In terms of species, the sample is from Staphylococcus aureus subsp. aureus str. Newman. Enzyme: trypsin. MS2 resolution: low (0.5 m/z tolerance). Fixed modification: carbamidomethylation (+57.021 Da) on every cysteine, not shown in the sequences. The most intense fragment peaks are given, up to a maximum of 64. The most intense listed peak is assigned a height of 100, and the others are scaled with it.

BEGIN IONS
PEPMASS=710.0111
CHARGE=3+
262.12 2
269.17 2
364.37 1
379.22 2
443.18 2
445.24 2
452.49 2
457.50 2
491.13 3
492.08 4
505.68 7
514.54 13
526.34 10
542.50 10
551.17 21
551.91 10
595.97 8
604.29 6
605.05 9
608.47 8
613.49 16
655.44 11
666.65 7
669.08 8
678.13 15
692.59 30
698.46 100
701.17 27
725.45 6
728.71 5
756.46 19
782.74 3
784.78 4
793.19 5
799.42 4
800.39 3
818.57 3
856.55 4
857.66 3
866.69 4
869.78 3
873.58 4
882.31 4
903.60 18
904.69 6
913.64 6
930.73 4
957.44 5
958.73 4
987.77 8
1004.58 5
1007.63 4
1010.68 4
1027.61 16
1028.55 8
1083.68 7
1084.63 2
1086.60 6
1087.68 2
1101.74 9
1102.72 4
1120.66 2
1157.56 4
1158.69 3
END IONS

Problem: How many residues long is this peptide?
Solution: 19 residues long.

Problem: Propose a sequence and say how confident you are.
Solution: IGVHASSFNNPTFTEEQNK(+8) (secure)

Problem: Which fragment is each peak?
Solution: 526.34 is y_4, 655.44 is y_5, 756.46 is y_6, 903.60 is y_7, 1004.58 is y_8, 1101.74 is y_9, 551.17 is y_9^2, 608.47 is y_10^2, 799.42 is b_8, 913.64 is b_9, 1027.61 is b_10, 514.54 is b_10^2, 613.49 is b_12^2, 866.69 is b_16^2, 987.77 is b_18^2, 1083.68 is y_9-H2O, 542.50 is y_9-H2O^2, 678.13 is b_13-H2O^2, 904.69 is y_7 iso1, 1028.55 is b_10 iso1, 1102.72 is y_9 iso1

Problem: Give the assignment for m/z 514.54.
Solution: m/z 514.54, ion b_10^2, the first 10 residues (IGVHASSFNN), charge 2+.

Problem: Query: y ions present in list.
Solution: y4, y5, y6, y7, y8, y9 and y10.

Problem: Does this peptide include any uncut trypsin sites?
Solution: The peptide contains none.

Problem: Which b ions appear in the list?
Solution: b8, b9, b10, b12, b16 and b18.